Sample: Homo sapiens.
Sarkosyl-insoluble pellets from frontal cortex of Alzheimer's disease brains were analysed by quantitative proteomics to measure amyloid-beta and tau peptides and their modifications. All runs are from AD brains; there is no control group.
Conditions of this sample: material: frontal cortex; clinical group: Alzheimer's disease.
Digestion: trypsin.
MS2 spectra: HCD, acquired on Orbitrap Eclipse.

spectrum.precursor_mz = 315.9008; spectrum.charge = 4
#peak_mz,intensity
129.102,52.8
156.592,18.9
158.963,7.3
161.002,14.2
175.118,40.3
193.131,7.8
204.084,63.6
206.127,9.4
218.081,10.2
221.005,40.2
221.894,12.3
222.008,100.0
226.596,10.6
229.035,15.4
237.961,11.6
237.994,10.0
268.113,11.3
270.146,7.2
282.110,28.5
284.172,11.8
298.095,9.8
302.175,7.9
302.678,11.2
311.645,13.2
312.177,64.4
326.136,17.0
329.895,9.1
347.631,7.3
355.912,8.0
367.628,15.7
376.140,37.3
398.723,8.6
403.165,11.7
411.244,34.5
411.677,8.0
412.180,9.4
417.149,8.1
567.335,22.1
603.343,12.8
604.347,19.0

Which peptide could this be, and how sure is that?
HC(cam)HQMGVVHR, near certain, 99%

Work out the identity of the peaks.
156.592: y2++
175.118: y1
206.127: y3++
218.081: b3++
282.110: b4++
284.172: y5++
298.095: b2
311.645: precursor-NH3++++
312.177: y2
347.631: b5++
367.628: b6-NH3++
376.140: b6++
411.244: y3
417.149: b3-H2O
567.335: y5